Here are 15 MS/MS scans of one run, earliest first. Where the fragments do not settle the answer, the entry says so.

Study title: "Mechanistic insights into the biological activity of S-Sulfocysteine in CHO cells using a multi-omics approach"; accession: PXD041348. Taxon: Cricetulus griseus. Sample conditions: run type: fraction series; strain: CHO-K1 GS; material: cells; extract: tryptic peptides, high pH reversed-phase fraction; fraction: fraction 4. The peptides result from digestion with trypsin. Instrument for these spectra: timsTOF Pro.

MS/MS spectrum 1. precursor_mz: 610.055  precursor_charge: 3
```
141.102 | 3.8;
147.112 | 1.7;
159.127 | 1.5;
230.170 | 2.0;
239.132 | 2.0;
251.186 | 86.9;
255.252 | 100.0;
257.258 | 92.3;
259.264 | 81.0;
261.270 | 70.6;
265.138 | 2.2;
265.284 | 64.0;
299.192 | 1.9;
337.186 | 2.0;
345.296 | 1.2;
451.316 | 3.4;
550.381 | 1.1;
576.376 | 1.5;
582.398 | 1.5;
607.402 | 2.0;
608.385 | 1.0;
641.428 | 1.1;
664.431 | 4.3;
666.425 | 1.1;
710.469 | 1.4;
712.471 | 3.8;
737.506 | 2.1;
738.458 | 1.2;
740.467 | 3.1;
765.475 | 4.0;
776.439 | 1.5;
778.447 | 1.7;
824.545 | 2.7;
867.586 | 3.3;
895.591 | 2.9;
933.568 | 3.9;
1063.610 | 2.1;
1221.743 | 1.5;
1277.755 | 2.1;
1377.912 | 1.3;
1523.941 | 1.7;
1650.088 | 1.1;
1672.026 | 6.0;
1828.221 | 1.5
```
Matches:
- [+304.2071]-K[+304.2071]SAPATGGVK[+304.2071], probability 0.90
Share of listed intensity explained: 5% | Precursor neutral mass: 1827.143 Da
Explained peaks: y1 451.316 | y2 550.381 | y3 607.402 | y4 664.431 | b1 737.506 | y5 765.475 | b2 824.545 | a3 867.586 | b3 895.591 | y7 933.568 | b7 1221.743

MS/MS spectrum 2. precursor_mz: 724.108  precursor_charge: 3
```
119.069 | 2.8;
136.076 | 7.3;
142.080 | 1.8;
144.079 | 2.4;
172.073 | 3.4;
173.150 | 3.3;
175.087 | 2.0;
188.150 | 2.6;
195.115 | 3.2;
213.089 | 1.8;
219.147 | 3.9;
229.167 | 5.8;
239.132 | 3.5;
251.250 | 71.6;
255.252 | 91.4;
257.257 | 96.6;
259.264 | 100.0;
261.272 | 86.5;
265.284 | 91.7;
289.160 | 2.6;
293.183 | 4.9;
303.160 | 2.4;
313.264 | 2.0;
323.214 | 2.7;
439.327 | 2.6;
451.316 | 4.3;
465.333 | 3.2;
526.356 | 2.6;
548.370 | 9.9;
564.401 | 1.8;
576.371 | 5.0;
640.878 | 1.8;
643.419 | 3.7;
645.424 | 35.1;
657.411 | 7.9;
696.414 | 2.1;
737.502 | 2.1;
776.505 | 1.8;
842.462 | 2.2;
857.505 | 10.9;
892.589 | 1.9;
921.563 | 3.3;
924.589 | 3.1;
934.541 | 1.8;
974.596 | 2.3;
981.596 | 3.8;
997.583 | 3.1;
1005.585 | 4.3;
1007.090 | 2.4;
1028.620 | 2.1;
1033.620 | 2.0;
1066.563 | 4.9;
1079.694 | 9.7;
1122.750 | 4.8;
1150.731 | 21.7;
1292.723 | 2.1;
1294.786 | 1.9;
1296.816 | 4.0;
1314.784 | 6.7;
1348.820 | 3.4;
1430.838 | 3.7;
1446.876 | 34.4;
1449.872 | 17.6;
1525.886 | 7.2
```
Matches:
- [+304.2071]-K[+304.2071]LASAAYPDPPK[+304.2071], probability 0.90
Share of listed intensity explained: 14% | Precursor neutral mass: 2169.302 Da
Explained peaks: Y immonium 136.076 | y3^2 323.214 | y1 451.316 | y2 548.370 | y3 645.424 | b7^2 657.411 | b1 737.502 | y5 857.505 | b5 1079.694 | b6 1150.731 | b9 1525.886

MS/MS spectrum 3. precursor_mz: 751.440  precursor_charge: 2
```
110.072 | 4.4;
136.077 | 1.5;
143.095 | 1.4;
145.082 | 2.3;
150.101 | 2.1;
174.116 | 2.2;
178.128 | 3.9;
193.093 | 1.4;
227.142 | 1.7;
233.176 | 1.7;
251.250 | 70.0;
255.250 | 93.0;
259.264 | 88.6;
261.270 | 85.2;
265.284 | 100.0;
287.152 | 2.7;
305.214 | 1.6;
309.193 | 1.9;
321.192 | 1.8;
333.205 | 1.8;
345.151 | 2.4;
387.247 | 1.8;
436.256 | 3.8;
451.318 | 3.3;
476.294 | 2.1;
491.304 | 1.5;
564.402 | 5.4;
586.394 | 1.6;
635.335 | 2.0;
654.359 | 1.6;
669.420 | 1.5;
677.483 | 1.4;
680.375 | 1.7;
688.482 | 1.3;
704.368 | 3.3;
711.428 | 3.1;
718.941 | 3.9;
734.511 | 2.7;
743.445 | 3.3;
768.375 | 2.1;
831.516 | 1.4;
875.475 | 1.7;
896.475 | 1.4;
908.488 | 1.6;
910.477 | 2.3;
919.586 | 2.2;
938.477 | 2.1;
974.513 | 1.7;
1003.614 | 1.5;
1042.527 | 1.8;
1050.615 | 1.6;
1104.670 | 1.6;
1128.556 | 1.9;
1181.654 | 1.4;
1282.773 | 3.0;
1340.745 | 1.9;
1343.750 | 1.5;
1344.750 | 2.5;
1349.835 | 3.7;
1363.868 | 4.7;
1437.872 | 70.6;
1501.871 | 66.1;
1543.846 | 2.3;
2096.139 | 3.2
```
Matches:
- [+304.2071]-M[+15.9949]MANGILK[+304.2071], probability 0.65
- [+304.2071]-MM[+15.9949]ANGILK[+304.2071], probability 0.20
The site of the modification is ambiguous.
Precursor neutral mass: 1500.865 Da
Explained peaks (best match): cleaved tag 305.214 | y1 451.318 | y2 564.402 | y3 677.483 | b4-CH4SO 704.368 | y4 734.511 | b4 768.375 | y5-NH3 831.516 | a6 910.477 | y6 919.586 | b6 938.477 | y7 1050.615 | precursor 1501.871

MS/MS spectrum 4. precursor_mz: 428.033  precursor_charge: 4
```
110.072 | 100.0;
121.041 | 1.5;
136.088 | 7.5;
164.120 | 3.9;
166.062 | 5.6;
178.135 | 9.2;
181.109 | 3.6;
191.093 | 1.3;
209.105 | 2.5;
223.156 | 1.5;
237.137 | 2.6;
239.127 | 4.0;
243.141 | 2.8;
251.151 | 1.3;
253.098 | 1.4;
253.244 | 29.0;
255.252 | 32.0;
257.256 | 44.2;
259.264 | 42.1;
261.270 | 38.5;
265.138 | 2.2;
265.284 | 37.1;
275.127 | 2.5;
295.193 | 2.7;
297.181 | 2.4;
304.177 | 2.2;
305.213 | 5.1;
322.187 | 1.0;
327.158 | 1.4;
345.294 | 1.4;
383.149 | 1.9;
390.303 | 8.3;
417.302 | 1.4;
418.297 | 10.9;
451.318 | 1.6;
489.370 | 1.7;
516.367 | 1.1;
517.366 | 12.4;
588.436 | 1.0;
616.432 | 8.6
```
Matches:
- [+304.2071]-IVVHLAHALK[+304.2071], probability 0.90
Share of listed intensity explained: 34% | Precursor neutral mass: 1708.103 Da
Explained peaks: H immonium 110.072 | cleaved tag 305.213 | internal-HLA 322.187 | a1 390.303 | b1 418.297 | y1 451.318 | a2 489.370 | b2 517.366 | a3 588.436 | b3 616.432

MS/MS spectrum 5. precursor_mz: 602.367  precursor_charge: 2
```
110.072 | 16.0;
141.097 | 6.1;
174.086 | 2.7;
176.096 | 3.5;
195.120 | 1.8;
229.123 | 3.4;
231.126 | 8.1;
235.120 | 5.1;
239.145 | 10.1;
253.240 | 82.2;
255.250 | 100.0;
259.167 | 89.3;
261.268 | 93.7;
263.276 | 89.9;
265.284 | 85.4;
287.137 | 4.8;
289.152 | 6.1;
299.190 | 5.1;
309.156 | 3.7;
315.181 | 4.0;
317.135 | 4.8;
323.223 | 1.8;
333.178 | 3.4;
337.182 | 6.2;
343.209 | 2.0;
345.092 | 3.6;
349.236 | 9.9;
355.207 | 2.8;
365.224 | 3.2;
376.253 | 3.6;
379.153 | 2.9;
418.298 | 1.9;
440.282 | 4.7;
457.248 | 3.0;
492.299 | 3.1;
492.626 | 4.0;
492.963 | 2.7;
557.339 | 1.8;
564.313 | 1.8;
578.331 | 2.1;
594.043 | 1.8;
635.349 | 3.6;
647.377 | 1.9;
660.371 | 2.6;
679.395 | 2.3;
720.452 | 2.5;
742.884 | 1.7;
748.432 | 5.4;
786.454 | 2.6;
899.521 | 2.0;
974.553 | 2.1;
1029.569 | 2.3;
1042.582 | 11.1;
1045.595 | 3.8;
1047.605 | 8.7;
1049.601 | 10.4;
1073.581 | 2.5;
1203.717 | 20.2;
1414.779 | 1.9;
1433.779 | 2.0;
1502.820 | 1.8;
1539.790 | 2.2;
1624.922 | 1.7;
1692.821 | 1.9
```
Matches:
- [+304.2071]-LC[+57.0215]GILPAR, probability 0.90
Share of listed intensity explained: 4% | Precursor neutral mass: 1202.719 Da
Explained peaks: y3 343.209 | b1 418.298 | b2 578.331 | b3 635.349 | b4 748.432 | precursor 1203.717

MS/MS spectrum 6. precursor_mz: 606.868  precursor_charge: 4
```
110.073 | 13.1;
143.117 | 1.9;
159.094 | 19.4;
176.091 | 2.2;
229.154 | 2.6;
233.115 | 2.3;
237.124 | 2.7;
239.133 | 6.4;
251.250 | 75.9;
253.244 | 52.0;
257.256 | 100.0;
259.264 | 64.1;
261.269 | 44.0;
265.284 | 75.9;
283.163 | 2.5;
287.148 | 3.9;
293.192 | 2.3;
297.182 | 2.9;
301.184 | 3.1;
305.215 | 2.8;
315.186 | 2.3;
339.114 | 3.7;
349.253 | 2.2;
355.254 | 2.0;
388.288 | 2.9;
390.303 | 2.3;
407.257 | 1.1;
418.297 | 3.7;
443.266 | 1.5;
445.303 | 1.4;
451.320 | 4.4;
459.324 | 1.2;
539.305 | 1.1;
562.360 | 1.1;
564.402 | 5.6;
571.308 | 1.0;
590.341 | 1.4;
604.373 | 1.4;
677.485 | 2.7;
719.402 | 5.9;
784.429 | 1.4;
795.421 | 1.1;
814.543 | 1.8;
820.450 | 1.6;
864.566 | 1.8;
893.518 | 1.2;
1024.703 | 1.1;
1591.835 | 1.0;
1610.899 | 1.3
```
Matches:
- [+304.2071]-IWDTTQK[+304.2071]EHLLK[+304.2071], probability 0.90
Share of listed intensity explained: 9% | Precursor neutral mass: 2423.443 Da
Explained peaks: H immonium 110.073 | cleaved tag 305.215 | a1 390.303 | b1 418.297 | y1 451.320 | y2 564.402 | b2 604.373 | y3 677.485 | b3 719.402 | y4 814.543 | b4 820.450 | b8 1610.899

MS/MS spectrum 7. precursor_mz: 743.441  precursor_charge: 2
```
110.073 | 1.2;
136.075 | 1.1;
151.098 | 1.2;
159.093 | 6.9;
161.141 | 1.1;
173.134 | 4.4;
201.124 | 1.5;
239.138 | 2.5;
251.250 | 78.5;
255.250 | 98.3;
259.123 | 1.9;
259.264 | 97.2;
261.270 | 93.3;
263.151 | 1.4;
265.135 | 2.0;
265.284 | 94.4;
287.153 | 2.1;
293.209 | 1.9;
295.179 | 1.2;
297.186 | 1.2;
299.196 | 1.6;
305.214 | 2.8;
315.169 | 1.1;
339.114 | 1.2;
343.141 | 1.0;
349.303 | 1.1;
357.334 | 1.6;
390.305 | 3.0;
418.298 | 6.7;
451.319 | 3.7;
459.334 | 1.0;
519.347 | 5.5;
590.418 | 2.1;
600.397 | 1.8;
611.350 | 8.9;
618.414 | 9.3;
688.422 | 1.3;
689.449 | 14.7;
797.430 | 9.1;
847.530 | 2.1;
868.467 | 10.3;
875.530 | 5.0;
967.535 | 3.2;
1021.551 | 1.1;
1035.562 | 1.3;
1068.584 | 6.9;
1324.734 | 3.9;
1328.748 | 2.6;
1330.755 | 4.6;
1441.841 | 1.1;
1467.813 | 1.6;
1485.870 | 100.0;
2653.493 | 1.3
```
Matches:
- [+304.2071]-ITVAWC[+57.0215]K[+304.2071], probability 0.90
Share of listed intensity explained: 28% | Precursor neutral mass: 1484.867 Da
Explained peaks: W immonium 159.093 | cleaved tag 305.214 | a1 390.305 | b1 418.298 | y1 451.319 | b2 519.347 | a3 590.418 | y2 611.350 | b3 618.414 | b4 689.449 | y3 797.430 | a5 847.530 | y4 868.467 | b5 875.530 | y5 967.535 | b6 1035.562 | y6 1068.584 | precursor 1485.870

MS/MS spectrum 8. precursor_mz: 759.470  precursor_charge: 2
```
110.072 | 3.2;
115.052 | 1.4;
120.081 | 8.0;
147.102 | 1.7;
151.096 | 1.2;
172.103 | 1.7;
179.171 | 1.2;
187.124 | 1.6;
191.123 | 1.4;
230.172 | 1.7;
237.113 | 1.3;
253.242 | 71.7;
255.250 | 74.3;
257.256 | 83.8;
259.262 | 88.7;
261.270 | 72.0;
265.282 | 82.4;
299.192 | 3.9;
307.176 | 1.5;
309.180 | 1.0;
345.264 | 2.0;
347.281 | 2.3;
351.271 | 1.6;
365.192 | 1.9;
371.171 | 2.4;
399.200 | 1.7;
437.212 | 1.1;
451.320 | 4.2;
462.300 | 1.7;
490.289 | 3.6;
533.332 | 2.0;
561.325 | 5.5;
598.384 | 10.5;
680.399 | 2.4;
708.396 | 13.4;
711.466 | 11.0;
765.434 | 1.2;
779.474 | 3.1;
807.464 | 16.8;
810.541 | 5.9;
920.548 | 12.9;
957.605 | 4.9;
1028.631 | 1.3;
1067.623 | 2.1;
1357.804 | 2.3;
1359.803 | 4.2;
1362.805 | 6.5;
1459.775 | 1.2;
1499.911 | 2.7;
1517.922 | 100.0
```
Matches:
- [+304.2071]-GQAFVIFK[+304.2071], probability 0.85
Share of listed intensity explained: 28% | Precursor neutral mass: 1516.925 Da
Explained peaks: F immonium 120.081 | y1 451.320 | a2 462.300 | b2 490.289 | a3 533.332 | b3 561.325 | y2 598.384 | a4 680.399 | b4 708.396 | y3 711.466 | a5 779.474 | b5 807.464 | y4 810.541 | b6 920.548 | y5 957.605 | y6 1028.631 | b7 1067.623 | precursor 1517.922

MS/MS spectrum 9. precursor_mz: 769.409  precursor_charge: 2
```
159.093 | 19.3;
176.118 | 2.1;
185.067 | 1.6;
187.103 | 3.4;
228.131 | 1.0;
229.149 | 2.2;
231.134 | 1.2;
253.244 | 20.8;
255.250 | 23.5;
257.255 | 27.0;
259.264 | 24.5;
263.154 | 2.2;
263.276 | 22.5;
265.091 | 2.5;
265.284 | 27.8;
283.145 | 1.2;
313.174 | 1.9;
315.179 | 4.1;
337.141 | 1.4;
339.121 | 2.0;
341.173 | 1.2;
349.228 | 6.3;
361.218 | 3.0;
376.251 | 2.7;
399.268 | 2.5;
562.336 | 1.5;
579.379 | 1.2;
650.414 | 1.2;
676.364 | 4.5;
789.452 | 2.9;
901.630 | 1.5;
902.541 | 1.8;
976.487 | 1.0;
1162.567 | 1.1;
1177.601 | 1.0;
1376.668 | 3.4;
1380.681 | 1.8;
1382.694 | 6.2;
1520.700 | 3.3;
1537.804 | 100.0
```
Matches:
- [+304.2071]-AWNLIC[+57.0215]DVSR, probability 0.90
Share of listed intensity explained: 41% | Precursor neutral mass: 1536.803 Da
Explained peaks: W immonium 159.093 | y3 361.218 | b1 376.251 | b2 562.336 | b3 676.364 | b4 789.452 | b5 902.541 | y8 976.487 | y9 1162.567 | b7 1177.601 | precursor 1537.804

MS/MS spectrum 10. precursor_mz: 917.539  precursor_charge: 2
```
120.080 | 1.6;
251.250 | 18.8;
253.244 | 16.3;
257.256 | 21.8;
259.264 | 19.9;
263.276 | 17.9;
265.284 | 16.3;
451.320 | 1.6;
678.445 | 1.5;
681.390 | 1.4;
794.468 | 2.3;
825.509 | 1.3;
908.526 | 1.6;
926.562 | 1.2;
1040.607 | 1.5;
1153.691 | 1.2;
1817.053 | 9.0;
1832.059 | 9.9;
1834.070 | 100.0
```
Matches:
- [+304.2071]-TFQINTFNLK[+304.2071], probability 0.90
Share of listed intensity explained: 46% | Precursor neutral mass: 1833.063 Da
Explained peaks: F immonium 120.080 | y1 451.320 | y3 678.445 | b3 681.390 | b4 794.468 | y4 825.509 | y5 926.562 | y6 1040.607 | y7 1153.691 | precursor 1834.070

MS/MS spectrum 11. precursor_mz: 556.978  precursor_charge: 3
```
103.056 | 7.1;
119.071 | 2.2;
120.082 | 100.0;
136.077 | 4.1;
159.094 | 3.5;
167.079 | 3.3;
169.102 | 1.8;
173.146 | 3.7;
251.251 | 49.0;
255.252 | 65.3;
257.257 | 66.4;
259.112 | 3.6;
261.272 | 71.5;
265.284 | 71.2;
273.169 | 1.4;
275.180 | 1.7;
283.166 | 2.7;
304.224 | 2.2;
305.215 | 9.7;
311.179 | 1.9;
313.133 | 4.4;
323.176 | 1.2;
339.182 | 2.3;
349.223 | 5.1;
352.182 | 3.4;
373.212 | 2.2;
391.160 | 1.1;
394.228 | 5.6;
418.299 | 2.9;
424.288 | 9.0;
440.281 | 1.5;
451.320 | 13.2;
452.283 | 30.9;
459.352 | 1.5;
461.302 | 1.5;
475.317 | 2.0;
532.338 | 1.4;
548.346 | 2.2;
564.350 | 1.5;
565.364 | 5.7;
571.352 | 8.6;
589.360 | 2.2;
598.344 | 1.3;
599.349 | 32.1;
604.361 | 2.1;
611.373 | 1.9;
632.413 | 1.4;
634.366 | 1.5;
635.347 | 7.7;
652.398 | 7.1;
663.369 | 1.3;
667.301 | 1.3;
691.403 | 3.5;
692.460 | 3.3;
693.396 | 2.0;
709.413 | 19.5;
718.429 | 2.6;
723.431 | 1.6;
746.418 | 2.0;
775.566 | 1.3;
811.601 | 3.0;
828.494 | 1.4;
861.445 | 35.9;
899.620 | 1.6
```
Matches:
- [+304.2071]-FFFDVGSNK[+304.2071], probability 0.99
Share of listed intensity explained: 39% | Precursor neutral mass: 1667.912 Da
Explained peaks: F immonium 120.082 | cleaved tag 305.215 | a1 424.288 | y1 451.320 | b1 452.283 | y2 565.364 | a2 571.352 | b2 599.349 | y3 652.398 | y4-H2O 691.403 | y4 709.413 | a3 718.429 | b3 746.418 | b4 861.445

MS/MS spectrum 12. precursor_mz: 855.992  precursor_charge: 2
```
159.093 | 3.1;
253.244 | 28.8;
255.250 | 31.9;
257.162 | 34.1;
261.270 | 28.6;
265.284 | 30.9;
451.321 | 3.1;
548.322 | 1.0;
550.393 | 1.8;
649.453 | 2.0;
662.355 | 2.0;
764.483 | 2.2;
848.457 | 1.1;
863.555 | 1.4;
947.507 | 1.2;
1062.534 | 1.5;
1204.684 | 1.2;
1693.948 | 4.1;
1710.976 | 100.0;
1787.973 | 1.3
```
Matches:
- [+304.2071]-GWNWVDVVK[+304.2071], probability 0.90
Share of listed intensity explained: 42% | Precursor neutral mass: 1709.969 Da
Explained peaks: W immonium 159.093 | y1 451.321 | b2 548.322 | y2 550.393 | y3 649.453 | b3 662.355 | y4 764.483 | y5 863.555 | b5 947.507 | b6 1062.534 | precursor 1710.976

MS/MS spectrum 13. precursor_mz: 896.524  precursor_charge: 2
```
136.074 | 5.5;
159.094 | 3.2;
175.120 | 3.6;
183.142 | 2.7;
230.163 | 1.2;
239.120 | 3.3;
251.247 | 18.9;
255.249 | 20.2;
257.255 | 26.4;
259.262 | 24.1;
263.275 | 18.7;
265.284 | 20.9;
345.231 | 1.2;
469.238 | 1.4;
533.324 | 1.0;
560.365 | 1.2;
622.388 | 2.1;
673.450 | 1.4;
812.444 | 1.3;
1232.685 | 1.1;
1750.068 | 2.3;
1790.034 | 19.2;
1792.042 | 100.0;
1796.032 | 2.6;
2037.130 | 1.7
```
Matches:
- [+304.2071]-AAILGFTSPVWAVR, probability 0.90
Share of listed intensity explained: 39% | Precursor neutral mass: 1791.033 Da
Explained peaks: W immonium 159.094 | y1 175.120 | y3 345.231 | b3 560.365 | b4 673.450 | y11 1232.685 | precursor 1792.042

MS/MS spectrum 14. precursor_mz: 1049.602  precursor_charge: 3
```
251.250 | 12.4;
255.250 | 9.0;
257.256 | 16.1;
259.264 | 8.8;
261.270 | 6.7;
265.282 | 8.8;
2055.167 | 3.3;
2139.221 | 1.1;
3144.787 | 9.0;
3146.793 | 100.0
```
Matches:
- [+304.2071]-IVASTLSDPELFK[+304.2071]EWTGNVK[+304.2071], probability 0.60
Precursor neutral mass: 3145.784 Da
Explained peaks: b14 2139.221 | precursor 3146.793

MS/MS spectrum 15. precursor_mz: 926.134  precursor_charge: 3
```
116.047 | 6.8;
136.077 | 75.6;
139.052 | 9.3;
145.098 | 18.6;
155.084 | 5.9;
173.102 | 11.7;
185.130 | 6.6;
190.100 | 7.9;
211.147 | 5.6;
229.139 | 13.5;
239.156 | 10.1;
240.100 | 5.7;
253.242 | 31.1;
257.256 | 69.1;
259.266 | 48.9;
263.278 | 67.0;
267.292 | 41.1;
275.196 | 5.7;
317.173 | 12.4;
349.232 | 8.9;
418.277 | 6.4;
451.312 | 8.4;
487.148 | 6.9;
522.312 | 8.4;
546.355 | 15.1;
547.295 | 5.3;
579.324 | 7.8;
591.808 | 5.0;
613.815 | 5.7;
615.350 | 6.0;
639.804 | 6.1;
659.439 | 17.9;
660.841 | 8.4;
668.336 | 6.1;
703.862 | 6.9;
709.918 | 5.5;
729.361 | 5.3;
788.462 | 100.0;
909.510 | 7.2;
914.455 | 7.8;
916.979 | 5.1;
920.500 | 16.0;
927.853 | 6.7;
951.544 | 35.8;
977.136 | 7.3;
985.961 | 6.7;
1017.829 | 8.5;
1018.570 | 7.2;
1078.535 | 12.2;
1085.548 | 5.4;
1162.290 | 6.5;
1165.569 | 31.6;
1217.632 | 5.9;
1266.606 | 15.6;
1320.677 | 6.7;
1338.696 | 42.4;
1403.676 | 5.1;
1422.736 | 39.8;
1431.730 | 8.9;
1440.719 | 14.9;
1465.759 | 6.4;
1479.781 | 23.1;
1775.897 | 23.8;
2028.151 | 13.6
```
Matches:
- [+304.2071]-LQLEYC[+57.0215]NLTATSC[+57.0215]EPLASVFR, probability 0.90
Share of listed intensity explained: 29% | Precursor neutral mass: 2775.380 Da
Explained peaks: Y immonium 136.077 | b2 546.355 | y5 579.324 | internal-PLASVF 615.350 | b3 659.439 | b5 951.544 | y17-H2O^2 985.961 | y9 1078.535 | y10 1165.569 | y11 1266.606 | b8-H2O 1320.677 | b8 1338.696 | b9-NH3 1422.736